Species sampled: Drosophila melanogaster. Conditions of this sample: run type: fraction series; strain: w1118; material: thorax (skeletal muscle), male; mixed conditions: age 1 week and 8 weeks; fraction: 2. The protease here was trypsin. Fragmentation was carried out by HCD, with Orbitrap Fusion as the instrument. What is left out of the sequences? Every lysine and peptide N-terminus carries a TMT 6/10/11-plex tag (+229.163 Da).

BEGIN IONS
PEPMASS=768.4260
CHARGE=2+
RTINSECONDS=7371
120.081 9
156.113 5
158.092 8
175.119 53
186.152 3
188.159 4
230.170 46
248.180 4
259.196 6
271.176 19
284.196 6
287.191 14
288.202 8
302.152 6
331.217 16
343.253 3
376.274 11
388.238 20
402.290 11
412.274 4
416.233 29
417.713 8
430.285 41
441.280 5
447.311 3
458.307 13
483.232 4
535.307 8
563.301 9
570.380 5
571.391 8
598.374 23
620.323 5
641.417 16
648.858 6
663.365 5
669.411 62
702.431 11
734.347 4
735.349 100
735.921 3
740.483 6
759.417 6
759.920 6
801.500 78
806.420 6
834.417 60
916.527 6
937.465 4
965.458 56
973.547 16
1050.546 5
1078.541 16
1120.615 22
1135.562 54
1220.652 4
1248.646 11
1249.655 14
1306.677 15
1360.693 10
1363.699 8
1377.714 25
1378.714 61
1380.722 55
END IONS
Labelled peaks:
735.349	b(5)
801.500	y(7)
834.417	b(6)
965.458	b(7)
1135.562	b(9)
175.119	y(1)
230.170	tag ion
416.233	b(2)
1120.615	y(10)
388.238	a(2)
271.176	y(2)-17
1078.541	b(8)
973.547	y(9)
287.191	b(1)
1249.655	y(11)
458.307	y(4)
1248.646	b(10)
702.431	y(6)
120.081	imm(F)
563.301	b(3)
571.391	y(5)
535.307	a(3)
158.092	y(1)-17
288.202	y(2)
806.420	a(6)
916.527	y(8)
759.920	parent-18^2+ iso1
284.196	LGI internal
259.196	a(1)
759.417	parent-18^2+
302.152	MLG internal
620.323	b(4)
1050.546	a(8)
441.280	y(4)-17
937.465	a(7)
1220.652	a(10)
First choice: GEFGDVMLGILR (0.99)
Chemical formula: C66[13C]4H115N16[15N]O19S
Observed mass: 1534.837 Da
Order taken from the database: none